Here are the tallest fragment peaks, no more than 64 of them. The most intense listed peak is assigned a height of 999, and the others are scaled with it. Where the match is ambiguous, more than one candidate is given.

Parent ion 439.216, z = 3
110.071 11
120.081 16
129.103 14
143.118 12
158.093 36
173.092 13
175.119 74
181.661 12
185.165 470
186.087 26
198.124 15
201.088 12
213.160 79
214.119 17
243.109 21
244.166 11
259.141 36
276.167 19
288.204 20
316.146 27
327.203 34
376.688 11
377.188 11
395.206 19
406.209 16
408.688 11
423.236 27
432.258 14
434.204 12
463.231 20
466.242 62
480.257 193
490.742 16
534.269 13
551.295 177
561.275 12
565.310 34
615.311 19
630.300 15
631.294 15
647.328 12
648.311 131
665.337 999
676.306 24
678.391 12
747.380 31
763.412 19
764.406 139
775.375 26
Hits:
- TGIIDHM(ox)DEIR [strong, 90%]
Mods: oxidation on M7 | Theoretical neutral mass: 1314.6238 Da | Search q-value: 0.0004
Peak labels:
175.119 y_1
288.204 y_2
408.688 y_6(2+)
158.093 y_1-NH3
615.311 y_5-CH4SO
376.688 y_6-CH4SO(2+)
244.166 a_3
110.071 H immonium
Looks chimeric with: LVNAGFTR (2+), giving b_2 213.160, y_2 276.167, b_3 327.203, y_3 423.236, y_4 480.257, y_5 551.295, y_6 665.337, y_7 764.406

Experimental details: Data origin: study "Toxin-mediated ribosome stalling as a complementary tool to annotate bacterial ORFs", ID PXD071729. Organism of origin: Mycobacterium tuberculosis H37Rv. The digesting enzyme was trypsin. Data were collected on Orbitrap Eclipse.